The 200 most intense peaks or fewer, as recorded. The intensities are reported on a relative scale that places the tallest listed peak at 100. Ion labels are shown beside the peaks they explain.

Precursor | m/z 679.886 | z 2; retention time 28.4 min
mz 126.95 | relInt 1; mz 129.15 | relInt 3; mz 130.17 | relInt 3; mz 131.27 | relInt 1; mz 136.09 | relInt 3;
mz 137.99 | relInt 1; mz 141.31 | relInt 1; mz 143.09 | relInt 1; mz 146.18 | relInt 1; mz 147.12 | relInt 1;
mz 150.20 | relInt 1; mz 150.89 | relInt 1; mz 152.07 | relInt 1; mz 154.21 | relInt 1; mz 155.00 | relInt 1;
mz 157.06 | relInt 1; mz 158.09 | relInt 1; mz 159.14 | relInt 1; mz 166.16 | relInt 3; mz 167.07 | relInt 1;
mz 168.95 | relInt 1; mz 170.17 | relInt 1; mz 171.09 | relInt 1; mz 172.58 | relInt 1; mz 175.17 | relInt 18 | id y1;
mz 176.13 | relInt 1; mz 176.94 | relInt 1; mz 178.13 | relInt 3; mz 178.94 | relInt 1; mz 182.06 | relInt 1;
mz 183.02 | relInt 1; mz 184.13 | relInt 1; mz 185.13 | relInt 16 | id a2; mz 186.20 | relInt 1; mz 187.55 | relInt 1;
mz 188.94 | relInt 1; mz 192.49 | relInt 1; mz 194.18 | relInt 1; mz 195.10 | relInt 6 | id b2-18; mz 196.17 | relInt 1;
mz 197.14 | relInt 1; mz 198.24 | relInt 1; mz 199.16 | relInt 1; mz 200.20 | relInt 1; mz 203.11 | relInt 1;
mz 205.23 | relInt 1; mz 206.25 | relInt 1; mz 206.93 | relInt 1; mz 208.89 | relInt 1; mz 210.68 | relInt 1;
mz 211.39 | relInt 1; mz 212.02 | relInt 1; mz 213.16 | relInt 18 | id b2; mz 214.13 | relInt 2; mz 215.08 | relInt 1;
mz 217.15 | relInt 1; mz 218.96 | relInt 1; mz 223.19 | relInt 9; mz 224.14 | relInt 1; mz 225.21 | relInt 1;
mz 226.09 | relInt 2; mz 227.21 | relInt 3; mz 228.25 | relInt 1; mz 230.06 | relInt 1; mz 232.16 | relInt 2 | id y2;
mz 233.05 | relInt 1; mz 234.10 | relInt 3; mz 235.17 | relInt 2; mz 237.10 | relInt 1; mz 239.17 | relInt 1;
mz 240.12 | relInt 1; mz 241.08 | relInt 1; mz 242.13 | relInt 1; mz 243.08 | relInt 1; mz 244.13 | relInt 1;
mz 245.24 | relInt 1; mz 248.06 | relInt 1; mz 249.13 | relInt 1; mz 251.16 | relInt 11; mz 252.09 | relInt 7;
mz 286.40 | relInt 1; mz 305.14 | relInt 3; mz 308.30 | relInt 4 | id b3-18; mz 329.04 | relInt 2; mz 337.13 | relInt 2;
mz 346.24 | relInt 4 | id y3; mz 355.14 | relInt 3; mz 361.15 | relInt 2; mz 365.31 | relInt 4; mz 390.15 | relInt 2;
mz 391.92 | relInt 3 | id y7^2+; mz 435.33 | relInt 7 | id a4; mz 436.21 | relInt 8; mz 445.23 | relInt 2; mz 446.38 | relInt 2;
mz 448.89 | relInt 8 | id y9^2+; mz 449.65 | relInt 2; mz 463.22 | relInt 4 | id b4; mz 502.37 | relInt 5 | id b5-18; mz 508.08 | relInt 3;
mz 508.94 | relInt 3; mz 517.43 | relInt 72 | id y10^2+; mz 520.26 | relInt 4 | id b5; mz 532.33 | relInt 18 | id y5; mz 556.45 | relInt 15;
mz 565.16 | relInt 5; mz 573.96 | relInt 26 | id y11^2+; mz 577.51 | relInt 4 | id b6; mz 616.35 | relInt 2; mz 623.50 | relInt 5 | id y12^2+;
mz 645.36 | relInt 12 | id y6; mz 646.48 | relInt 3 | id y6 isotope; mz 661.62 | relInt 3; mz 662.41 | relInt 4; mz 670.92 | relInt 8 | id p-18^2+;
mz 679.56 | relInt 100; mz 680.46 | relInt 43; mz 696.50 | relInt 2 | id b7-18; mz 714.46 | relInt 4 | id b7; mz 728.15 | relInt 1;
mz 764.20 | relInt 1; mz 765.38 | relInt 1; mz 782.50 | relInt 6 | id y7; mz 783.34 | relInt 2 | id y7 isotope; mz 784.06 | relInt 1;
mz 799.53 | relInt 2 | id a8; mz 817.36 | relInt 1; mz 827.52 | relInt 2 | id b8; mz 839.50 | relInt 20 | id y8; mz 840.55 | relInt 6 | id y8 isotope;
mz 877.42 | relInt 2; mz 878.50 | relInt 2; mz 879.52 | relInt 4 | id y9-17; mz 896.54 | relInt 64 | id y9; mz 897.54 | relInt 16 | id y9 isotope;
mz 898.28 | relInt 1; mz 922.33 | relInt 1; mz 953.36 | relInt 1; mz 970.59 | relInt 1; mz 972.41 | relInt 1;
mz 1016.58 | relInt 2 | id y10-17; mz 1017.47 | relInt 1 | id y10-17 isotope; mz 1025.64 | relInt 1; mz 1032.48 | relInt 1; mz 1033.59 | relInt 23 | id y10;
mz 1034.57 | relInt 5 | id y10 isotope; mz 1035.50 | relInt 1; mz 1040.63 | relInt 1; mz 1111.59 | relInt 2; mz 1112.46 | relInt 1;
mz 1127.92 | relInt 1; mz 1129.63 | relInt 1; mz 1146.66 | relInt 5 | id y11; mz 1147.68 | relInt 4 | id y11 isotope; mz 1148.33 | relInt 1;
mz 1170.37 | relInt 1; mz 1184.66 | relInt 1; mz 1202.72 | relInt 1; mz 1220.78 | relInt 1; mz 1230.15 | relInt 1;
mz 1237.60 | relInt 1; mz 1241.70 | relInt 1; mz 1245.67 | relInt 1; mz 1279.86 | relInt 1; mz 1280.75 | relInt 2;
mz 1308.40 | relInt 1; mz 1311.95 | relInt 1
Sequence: LVLHGGHISVNGR, 99%
PTMs: none; Share of listed intensity explained: 56%; Backbone bonds with an ion: 11 of 12; Source protein: Argininosuccinate synthase (argG, A0QYS6); Residues whose order the peaks leave open: S9-V10

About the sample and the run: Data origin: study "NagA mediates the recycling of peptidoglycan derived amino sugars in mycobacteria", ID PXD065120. The material is from Mycolicibacterium smegmatis. Sample conditions: material: whole cells; medium: Middlebrook 7H9; time: mid-exponential phase (OD600 0.8); genotype: wild type. Proteins were digested with trypsin. Mass spectrometer used: Orbitrap Fusion. The fragment scans are low resolution (about ±0.5 m/z).